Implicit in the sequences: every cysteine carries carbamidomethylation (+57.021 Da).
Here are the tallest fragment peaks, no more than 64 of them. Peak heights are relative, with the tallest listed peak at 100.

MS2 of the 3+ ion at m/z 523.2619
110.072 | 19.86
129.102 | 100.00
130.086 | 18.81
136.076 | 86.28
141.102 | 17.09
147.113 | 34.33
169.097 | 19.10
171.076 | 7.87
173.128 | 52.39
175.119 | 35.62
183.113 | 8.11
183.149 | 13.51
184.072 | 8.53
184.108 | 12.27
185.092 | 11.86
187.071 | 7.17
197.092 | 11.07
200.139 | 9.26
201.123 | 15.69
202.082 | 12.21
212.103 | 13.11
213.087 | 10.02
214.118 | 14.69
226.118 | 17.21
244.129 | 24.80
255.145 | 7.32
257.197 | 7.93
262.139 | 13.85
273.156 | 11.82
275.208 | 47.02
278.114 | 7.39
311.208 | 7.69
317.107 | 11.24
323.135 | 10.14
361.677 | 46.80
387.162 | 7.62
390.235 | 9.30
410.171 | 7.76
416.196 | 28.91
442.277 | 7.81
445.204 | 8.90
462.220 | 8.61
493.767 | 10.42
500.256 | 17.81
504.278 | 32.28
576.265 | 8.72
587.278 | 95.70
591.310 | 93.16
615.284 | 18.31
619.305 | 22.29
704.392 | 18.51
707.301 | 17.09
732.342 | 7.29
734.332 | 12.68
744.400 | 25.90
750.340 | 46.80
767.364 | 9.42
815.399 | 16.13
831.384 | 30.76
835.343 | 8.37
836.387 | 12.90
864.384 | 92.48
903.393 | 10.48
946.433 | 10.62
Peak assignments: y1 +K = 147.113 | y2 +K = 275.208 | y3 +D = 390.235 | y4 +N = 504.278 | y5 +S = 591.310 | y6 +I = 704.392 | b2 +SI = 201.123 | b5 +RDD = 587.278 | b6 +Y = 750.340 | b7 +N = 864.384 | y1-H2O = 129.102 | y1-NH3 = 130.086 | y2-H2O = 257.197 | y4-NH3²⁺ = 244.129 | b2-H2O = 183.113 | a2 = 173.128 | a7 = 836.387 | internal-SN-H2O = 184.072 | internal-SN = 202.082 | internal-YN = 278.114 | internal-SND = 317.107 | internal-RDD = 387.162 | internal-SNDK = 445.204 | imm Y = 136.076
Peptide matches:
1. SIRDDYNISNDKK 99%
Modified residues: none | Elemental formula: C65H106N20O25 | Calculated mass: 1566.7638 Da | Mass error: +0.0 ppm | Intensity explained: 59% | Bond coverage: 9 of 12 | Residues whose order the peaks leave open: S1-I2, R3-D5

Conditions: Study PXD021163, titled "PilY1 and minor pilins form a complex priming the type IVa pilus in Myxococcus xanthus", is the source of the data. The sample material stems from Myxococcus xanthus DK 1622. Sample details: strain: DK1622 derivative. The sample was digested using trypsin. The experiment used Q Exactive as its mass spectrometer.